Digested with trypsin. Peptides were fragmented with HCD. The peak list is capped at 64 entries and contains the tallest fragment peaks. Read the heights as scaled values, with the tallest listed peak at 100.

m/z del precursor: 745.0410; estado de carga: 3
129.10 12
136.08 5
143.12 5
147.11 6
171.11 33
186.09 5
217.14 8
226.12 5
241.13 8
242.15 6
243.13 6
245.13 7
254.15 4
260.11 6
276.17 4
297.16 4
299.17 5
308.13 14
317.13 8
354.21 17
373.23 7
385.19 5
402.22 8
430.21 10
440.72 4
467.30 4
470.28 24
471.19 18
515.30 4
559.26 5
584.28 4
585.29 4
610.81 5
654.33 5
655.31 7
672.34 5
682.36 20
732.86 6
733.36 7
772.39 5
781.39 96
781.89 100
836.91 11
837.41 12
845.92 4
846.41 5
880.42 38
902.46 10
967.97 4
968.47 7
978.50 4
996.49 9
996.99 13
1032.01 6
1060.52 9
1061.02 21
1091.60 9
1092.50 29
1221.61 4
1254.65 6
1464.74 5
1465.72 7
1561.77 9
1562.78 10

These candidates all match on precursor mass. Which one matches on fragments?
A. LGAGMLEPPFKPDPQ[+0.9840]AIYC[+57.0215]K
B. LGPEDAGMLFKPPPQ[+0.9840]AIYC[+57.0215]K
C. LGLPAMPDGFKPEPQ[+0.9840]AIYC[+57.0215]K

A = LGAGMLEPPFKPDPQ[+0.9840]AIYC[+57.0215]K.

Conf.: very strong, 99%
Explained peaks: 147.11 [y1 +K], 654.33 [y5], 880.42 [y7 +PQ[+0.9840]], 440.72 [y7++], 1092.50 [y9 +PD], 610.81 [y10++ +K], 1464.74 [y12 +PF], 732.86 [y12++], 1561.77 [y13 +P], 781.39 [y13++], 845.92 [y14++ +E], 902.46 [y15++ +L], 967.97 [y16++ +M], 996.49 [y17++ +G], 1032.01 [y18++ +A], 1060.52 [y19++ +G], 171.11 [b2 +LG], 242.15 [b3 +A], 299.17 [b4 +G], 430.21 [b5 +M], 672.34 [b7 +LE], 129.10 [y1-H2O], 772.39 [y13-H2O++], 836.91 [y14-H2O++], 837.41 [y14-NH3++], 1562.78 [b15-NH3], 781.89 [b15-NH3++], 143.12 [a2], 402.22 [a5], 186.09 [int. GAG], 217.14 [int. PF-CO], 243.13 [int. LE], 245.13 [int. PF], 260.11 [int. AGM], 276.17 [int. FK], 317.13 [int. GAGM], 373.23 [int. PFK], 470.28 [int. PPFK], 682.36 [int. PPFKPD], 136.08 [imm. Y], 733.36 [y12++ isotope], 846.41 [y14++ isotope], 968.47 [y16++ isotope], 996.99 [y17++ isotope], 1061.02 [y19++ isotope]